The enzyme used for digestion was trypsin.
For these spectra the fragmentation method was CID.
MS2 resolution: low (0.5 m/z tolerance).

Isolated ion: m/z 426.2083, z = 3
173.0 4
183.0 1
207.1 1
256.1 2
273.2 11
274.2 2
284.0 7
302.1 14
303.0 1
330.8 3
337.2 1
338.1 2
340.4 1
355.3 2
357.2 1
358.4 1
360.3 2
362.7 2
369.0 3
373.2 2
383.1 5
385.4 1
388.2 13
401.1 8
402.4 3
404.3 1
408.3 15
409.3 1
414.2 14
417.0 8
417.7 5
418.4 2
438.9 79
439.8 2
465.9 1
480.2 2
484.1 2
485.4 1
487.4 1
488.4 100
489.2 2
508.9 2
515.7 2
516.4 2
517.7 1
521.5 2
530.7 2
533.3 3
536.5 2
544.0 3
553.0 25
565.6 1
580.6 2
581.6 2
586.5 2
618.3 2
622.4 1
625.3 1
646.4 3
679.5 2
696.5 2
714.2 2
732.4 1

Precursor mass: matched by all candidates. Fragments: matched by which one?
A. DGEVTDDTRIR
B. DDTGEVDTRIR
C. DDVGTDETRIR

The answer is A.

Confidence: 99%
Fragment assignments: 173.0 = b2, 273.2 = y4++, 284.0 = b3-H2O, 302.1 = b3, 330.8 = y5++, 383.1 = b4-H2O, 388.2 = y6++ or y10+++, 401.1 = b4, 408.3 = b8-H2O++, 417.0 = b8++, 438.9 = y7++, 484.1 = b5-H2O, 488.4 = y8++, 553.0 = y9++, 581.6 = y10++, 714.2 = b7-H2O